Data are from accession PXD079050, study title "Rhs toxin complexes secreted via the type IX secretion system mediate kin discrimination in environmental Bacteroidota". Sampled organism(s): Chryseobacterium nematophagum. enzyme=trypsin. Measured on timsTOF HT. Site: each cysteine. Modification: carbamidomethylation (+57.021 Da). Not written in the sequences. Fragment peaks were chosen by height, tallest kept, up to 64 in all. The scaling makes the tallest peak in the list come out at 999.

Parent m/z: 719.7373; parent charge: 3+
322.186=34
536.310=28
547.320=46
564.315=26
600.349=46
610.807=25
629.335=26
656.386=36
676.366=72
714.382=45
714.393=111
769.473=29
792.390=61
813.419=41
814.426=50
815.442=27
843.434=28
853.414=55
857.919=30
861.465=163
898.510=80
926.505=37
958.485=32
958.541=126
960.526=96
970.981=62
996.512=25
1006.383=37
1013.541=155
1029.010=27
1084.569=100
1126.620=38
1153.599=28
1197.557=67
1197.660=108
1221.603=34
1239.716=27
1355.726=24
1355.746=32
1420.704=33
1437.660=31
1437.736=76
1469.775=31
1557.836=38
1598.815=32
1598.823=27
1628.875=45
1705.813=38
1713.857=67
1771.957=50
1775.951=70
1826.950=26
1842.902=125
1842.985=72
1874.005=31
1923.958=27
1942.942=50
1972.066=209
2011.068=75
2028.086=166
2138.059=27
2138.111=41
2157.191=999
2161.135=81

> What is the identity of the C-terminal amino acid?
K, lysine.

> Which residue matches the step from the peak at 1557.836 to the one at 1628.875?
For a gap of 71.039, the match is alanine (A), with residue mass 71.037.

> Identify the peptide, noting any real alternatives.
KGPVFANFVLADEINRAPAK
Confidence: almost certain, 99%

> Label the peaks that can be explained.
656.386: y6
769.473: y7
898.510: y8
1013.541: y9
1084.569: y10
1197.660: y11
1557.836: y14
1628.875: y15
1775.951: y16
1972.066: y18
600.349: b6
714.393: b7
861.465: b8
960.526: b9
1771.957: b16
1842.985: b17
2011.068: b19
996.512: y9-NH3
1126.620: b11-H2O
564.315: b11-NH3++
1598.823: b15-NH3
2157.191: precursor